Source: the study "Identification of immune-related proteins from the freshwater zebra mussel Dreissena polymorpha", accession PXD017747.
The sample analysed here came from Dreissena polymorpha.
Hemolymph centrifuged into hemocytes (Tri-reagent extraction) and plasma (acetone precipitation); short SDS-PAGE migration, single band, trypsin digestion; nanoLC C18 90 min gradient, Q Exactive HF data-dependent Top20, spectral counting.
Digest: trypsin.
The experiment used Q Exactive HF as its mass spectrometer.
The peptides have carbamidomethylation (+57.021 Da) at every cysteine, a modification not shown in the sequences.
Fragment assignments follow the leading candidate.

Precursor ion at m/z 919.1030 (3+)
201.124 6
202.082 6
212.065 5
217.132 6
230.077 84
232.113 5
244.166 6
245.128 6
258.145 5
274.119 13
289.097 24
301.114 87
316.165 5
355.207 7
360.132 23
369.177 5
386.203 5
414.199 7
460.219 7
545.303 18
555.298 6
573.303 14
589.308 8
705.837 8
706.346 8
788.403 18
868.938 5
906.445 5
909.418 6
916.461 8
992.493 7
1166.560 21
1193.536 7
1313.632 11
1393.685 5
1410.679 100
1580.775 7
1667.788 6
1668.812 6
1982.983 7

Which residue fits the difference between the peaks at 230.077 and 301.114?
The spacing of 71.037 matches alanine (A), whose residue mass is 71.037.

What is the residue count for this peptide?
Residues: 25.

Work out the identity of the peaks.
355.207 y3 +HAK, 589.308 y5 +SF, 788.403 y7 +AQ, 916.461 y8 +Q, 1166.560 y10 +SY, 1313.632 y11 +F, 1410.679 y12 +P, 705.837 y12++, 1580.775 y14 +GL, 1667.788 y15 +S, 1982.983 y18 +PAF, 230.077 b2 +DN, 301.114 b3 +A, 414.199 b4 +I, 201.124 y2-NH3, 212.065 b2-H2O, 202.082 a2, 386.203 a4, 217.132 int PF-CO, 245.128 int PF, 258.145 int SGL, 274.119 int IC, 289.097 int CQ, 316.165 int PAF, 360.132 int CQA, 460.219 int PAFSG, 573.303 int PAFSGL

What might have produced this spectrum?
* DNAICQAPAFSGLPFSYQAQSFHAK, confident, 99%

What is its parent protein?
Calx-beta domain-containing protein (DPMN_033043, A0A9D4M330), residues 2232 to 2256.

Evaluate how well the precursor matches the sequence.
Theoretical m/z = 919.1026, thus error = +0.4 ppm.